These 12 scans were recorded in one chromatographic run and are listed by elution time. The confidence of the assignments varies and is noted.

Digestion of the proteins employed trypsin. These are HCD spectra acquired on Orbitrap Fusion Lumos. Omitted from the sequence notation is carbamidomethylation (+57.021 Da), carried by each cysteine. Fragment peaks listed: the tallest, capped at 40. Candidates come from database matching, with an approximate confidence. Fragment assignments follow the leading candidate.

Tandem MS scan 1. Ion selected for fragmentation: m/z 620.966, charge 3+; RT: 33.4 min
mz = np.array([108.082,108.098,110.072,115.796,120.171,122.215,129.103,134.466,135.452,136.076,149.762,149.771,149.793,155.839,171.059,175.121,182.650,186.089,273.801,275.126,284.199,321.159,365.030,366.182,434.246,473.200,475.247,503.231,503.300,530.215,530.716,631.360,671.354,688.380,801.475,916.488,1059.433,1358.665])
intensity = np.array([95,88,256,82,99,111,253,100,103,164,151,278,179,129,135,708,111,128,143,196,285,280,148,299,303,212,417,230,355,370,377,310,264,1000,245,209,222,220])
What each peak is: 175.121 y1 | 503.300 y4 | 631.360 y5 | 688.380 y6 | 801.475 y7 | 916.488 y8 | 366.182 b3 | 503.231 b4 | 1059.433 b9 | 530.215 b9++ | 671.354 y6-NH3 | 475.247 a4 | 186.089 int(GQ) | 275.126 int(HH) | 110.072 imm. H | 530.716 b9++ isotope
Interpretation: IDHHPNDDDLGQNTIR at M+1
ID confidence: firm
Chemical formula: C76H118N26O29 | Calculated monoisotopic mass: 1858.8558 Da | Matched intensity: 60% | Bond coverage: 8 of 15 | Observed mass: 1859.876 Da (M+1 peak) | Residues the ladder does not order: I1-H3, P5-D8, N13-I15

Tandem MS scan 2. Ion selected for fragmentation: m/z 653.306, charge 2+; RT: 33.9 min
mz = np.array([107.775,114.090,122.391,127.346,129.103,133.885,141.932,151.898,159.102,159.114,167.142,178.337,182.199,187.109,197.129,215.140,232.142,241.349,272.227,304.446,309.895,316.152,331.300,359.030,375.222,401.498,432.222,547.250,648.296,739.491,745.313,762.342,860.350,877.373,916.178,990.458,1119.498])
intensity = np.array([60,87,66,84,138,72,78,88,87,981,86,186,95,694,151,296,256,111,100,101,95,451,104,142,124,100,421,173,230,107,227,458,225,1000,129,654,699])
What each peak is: 232.142 y2 | 432.222 y4 | 547.250 y5 | 648.296 y6 | 762.342 y7 | 877.373 y8 | 990.458 y9 | 1119.498 y10 | 187.109 b2 | 316.152 b3 | 745.313 y7-NH3 | 860.350 y8-NH3 | 159.114 a2
Interpretation: SVEIN[Deamidated]NTDAEGR
ID confidence: firm
Chemical formula: C51H84N16O24 | Calculated monoisotopic mass: 1304.5844 Da | Matched intensity: 71% | Bond coverage: 8 of 11 | Observed mass: 1304.597 Da | Residues the ladder does not order: S1-V2, A9-E10, G11-R12

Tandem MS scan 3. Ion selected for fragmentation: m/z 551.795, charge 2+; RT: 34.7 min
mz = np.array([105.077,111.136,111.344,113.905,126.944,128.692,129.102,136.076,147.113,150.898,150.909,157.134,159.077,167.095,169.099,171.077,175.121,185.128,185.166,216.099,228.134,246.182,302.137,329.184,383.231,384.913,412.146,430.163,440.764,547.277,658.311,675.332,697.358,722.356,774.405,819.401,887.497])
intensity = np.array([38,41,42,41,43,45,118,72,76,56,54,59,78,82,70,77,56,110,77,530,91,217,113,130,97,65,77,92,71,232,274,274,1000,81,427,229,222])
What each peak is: 147.113 y1 | 246.182 y2 | 547.277 y5 | 675.332 y6 | 774.405 y7 | 887.497 y8 | 216.099 b2 | 329.184 b3 | 129.102 y1-H2O | 658.311 y6-NH3 | 228.134 int(NL)
Interpretation: TNLVQGQ[Deamidated]DVK
ID confidence: good
Chemical formula: C46H79N13O18 | Calculated monoisotopic mass: 1101.5666 Da | Matched intensity: 48% | Bond coverage: 6 of 9 | Observed mass: 1101.575 Da | Residues the ladder does not order: T1-N2, G6-D8

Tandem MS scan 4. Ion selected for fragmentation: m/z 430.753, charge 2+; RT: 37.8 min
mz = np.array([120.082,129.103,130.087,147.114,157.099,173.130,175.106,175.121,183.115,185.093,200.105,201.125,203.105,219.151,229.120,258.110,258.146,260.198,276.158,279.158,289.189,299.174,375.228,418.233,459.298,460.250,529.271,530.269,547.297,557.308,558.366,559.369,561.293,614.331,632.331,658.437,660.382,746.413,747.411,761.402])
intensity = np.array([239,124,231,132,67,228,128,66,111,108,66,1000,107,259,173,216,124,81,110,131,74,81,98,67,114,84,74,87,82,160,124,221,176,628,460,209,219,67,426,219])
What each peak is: 147.114 y1 | 289.189 y3 | 418.233 y4 | 746.413 y7 | 201.125 b2 | 129.103 y1-H2O | 130.087 y1-NH3 | 529.271 y5-NH3 | 183.115 b2-H2O | 173.130 a2 | 747.411 y7 isotope
Interpretation: LSLQEAAK at M+1
ID confidence: firm
Chemical formula: C37H66N10O13 | Calculated monoisotopic mass: 858.4811 Da | Matched intensity: 34% | Bond coverage: 5 of 7 | Observed mass: 859.491 Da (M+1 peak) | Residues the ladder does not order: L3-Q4

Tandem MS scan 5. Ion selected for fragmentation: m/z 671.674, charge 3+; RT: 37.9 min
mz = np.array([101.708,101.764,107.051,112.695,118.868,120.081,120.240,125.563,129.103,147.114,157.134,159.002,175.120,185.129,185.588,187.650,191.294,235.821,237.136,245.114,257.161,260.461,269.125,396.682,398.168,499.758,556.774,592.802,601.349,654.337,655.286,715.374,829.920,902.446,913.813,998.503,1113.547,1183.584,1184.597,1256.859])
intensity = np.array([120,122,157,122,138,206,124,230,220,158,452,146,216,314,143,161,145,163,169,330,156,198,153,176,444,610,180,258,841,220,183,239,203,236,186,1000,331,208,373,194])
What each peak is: 175.120 y1 | 601.349 y5 | 998.503 y9 | 499.758 y9++ | 556.774 y10++ | 1183.584 y11 | 715.374 y13++ | 185.129 b2 | 157.134 a2 | 269.125 int(NPG) | 398.168 int(PGNQ[Deamidated]) | 120.081 imm. F
Interpretation: IAGNNNFVANPGNQ[Deamidated]PSNKR
ID confidence: tentative
Alternatives: IAGNNNFVANPGN[Deamidated]QPSNKR (speculative)
Same sequence; the site is what is uncertain.
Observed mass: 2012.000 Da

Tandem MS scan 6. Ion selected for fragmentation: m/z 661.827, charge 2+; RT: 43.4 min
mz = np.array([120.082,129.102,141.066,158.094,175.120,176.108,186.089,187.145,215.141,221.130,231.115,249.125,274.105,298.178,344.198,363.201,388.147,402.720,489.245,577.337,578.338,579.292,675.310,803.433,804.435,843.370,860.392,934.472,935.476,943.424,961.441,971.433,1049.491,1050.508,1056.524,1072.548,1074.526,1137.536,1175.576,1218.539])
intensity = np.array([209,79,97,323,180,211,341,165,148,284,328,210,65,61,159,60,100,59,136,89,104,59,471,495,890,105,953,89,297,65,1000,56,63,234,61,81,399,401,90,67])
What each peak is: 175.120 y1 | 489.245 y4 | 675.310 y6 | 860.392 y8 | 961.441 y9 | 1074.526 y10 | 1175.576 y11 | 249.125 b2 | 158.094 y1-NH3 | 843.370 y8-NH3 | 943.424 y9-H2O | 1056.524 y10-H2O | 231.115 b2-H2O | 344.198 b3-H2O | 221.130 a2 | 186.089 int(GQ) | 187.145 int(TL-CO) | 215.141 int(TL) | 120.082 imm. F
Interpretation: FTLTGQGENAQ[Deamidated]R
ID confidence: fair
Alternatives: FTLTGQGEN[Deamidated]AQR (speculative)
Same sequence; the site is what is uncertain.
Observed mass: 1321.639 Da

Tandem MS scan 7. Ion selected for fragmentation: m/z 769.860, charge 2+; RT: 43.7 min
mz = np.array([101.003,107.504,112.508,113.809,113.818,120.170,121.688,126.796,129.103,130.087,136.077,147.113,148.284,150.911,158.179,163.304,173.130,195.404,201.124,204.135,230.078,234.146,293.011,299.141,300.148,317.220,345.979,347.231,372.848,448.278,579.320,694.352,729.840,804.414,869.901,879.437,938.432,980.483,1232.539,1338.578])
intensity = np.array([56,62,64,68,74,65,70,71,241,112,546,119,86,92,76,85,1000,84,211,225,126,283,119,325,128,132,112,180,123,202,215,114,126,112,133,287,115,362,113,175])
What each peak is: 147.113 y1 | 234.146 y2 | 347.231 y3 | 448.278 y4 | 579.320 y5 | 694.352 y6 | 879.437 y8 | 980.483 y9 | 1338.578 y12 | 201.124 b2 | 129.103 y1-H2O | 130.087 y1-NH3 | 173.130 a2 | 230.078 int(DN)
Interpretation: SIDNETGQN[Deamidated]MTISK
ID confidence: good
Alternatives: SIDNETGQ[Deamidated]NMTISK (speculative)
Same sequence; the site is what is uncertain.
Chemical formula: C61H103N17O27S | Calculated monoisotopic mass: 1537.6930 Da | Matched intensity: 53% | Bond coverage: 9 of 13 | Observed mass: 1537.705 Da | Residues the ladder does not order: S1-I2, D3-E5, G7-Q8

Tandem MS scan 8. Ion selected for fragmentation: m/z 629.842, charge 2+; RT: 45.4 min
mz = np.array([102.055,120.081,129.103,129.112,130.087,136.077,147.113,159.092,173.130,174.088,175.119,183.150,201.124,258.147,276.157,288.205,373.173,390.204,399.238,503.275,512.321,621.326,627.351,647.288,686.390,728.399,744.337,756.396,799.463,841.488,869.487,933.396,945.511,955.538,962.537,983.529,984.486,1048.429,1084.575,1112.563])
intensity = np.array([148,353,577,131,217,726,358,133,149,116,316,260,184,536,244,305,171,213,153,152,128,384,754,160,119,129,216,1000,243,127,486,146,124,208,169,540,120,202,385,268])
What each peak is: 147.113 y1 | 276.157 y2 | 390.204 y3 | 503.275 y4 | 399.238 b3 | 512.321 b4 | 627.351 b5 | 756.396 b6 | 869.487 b7 | 983.529 b8 | 1112.563 b9 | 129.103 y1-H2O | 130.087 y1-NH3 | 258.147 y2-H2O | 373.173 y3-NH3 | 1084.575 y9-H2O | 129.112 a1 | 728.399 a6 | 841.488 a7 | 621.326 precursor-NH3++ | 102.055 imm. E
Interpretation: RLEIDELNQ[Deamidated]K
ID confidence: firm
Chemical formula: C53H91N15O20 | Calculated monoisotopic mass: 1257.6565 Da | Matched intensity: 63% | Bond coverage: 7 of 9 | Observed mass: 1257.669 Da | Residues the ladder does not order: R1-E3

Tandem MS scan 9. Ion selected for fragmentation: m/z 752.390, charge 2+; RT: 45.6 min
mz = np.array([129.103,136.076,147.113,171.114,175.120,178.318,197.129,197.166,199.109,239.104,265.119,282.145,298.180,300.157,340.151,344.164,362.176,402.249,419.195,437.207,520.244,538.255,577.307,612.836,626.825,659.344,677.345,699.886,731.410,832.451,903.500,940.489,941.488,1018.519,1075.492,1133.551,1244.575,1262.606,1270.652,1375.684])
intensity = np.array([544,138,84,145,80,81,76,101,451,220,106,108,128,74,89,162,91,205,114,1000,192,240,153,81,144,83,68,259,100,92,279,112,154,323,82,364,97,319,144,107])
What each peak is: 175.120 y1 | 402.249 y3 | 731.410 y6 | 832.451 y7 | 903.500 y8 | 1018.519 y9 | 1133.551 y10 | 1262.606 y11 | 1375.684 y12 | 1244.575 y11-H2O
Interpretation: KIEN[Deamidated]DATTLDLNR
ID confidence: firm
Chemical formula: C62H106N18O25 | Calculated monoisotopic mass: 1502.7577 Da | Matched intensity: 27% | Bond coverage: 9 of 12 | Observed mass: 1502.765 Da | Residues the ladder does not order: T8-D10, L11-N12

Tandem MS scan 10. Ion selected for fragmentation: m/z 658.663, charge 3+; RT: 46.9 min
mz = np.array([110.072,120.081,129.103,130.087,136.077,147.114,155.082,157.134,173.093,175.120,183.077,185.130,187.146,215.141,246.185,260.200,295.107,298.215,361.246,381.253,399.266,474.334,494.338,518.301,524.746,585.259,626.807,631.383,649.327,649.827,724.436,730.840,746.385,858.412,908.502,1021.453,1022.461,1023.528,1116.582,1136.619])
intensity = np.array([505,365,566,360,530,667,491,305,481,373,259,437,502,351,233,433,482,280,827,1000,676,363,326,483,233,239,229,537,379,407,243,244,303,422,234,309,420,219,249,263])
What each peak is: 147.114 y1 | 246.185 y2 | 518.301 y5 | 631.383 y6 | 908.502 y8 | 1023.528 y9 | 1136.619 y10 | 129.103 y1-H2O | 130.087 y1-NH3 | 183.077 b2-H2O | 524.746 b9-H2O++ | 173.093 a2 | 110.072 imm. H | 136.077 imm. Y
Interpretation: EAEN[Deamidated]QHKLDNYINSAVK
ID confidence: fair
Alternatives: EAENQ[Deamidated]HKLDNYINSAVK (speculative)
Observed mass: 1972.967 Da

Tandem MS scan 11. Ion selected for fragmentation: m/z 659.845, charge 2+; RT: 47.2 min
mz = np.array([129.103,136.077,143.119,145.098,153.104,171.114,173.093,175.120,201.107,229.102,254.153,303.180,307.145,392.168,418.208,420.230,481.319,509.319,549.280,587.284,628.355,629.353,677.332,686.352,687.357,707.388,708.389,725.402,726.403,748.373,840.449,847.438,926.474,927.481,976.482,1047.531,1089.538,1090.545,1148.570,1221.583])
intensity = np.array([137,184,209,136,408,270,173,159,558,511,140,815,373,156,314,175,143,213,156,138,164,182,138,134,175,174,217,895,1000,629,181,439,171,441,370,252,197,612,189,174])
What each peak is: 307.145 y2 | 420.230 y3 | 549.280 y4 | 677.332 y5 | 748.373 y6 | 847.438 y7 | 976.482 y8 | 1047.531 y9 | 1148.570 y10 | 171.114 b2 | 129.103 y1-H2O | 153.104 b2-H2O | 254.153 b3-H2O | 143.119 a2
Interpretation: VATAEVAQQ[Deamidated]ICK
ID confidence: good
Alternatives: VATAEVAQ[Deamidated]QICK (speculative)
Same sequence; the site is what is uncertain.
Chemical formula: C55H95N15O20S | Calculated monoisotopic mass: 1317.6599 Da | Matched intensity: 32% | Bond coverage: 9 of 11 | Observed mass: 1317.675 Da | Residues the ladder does not order: V1-A2, C11-K12

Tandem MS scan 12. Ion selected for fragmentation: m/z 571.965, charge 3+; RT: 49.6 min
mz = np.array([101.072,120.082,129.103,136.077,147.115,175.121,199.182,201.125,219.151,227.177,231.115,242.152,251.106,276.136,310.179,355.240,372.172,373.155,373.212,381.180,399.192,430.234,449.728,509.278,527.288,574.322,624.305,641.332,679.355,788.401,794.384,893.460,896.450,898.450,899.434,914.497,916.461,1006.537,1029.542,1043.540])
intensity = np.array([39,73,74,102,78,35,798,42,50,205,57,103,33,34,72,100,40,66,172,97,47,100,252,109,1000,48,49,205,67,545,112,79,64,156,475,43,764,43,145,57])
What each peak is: 175.121 y1 | 679.355 y6 | 794.384 y7 | 893.460 y8 | 1006.537 y9 | 136.077 imm. Y
Interpretation: TGLNNAHLVN[Deamidated]GGNIYR
ID confidence: fair
Observed mass: 1712.873 Da